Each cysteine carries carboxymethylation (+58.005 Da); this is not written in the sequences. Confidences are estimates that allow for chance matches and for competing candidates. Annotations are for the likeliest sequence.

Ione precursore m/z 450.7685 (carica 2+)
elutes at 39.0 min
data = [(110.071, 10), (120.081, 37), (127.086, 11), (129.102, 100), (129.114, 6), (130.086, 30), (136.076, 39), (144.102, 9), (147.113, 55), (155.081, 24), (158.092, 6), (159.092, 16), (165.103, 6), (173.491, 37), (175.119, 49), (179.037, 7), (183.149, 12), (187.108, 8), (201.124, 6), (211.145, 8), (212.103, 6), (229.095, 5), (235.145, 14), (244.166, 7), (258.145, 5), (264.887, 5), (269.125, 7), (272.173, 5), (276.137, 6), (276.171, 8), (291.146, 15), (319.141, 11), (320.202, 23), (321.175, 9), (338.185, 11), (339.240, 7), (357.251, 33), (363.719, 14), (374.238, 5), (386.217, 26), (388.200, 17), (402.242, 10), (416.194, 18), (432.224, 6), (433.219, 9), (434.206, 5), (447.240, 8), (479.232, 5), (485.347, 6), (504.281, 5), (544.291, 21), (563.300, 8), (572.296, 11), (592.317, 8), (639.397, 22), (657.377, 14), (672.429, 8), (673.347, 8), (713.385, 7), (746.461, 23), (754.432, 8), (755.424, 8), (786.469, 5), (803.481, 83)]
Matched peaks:
mz,ion
120.081,imm. F
127.086,a2
129.102,y1-H2O
130.086,y1-NH3
147.113,y1
155.081,b2
212.103,b3
269.125,b4
319.141,int GGGF
321.175,b7++
339.240,y3-H2O
357.251,y3
388.200,a5
402.242,y8++
416.194,b5
485.347,y4
544.291,b6
746.461,y7
754.432,b8
803.481,y8
Match: PGGGFKPIK
Est. probability: 0.99
Chemical formula: C43H69N11O10
Matched intensity: 50%
Bonds covered: 8 of 8
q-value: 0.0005
Source protein: SH2 domain-containing adapter protein B (SHB, Q15464)
Observed mass: 899.522 Da
Order taken from the database: none

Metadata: The sample is from Homo sapiens. Recorded for this sample: material: immortalized podocytes, streptavidin pulldown; treatment: BioID bait Rac1; genotype: nucleotide-free mutant. The proteins were cleaved with trypsin. The measurements were made on Orbitrap Fusion.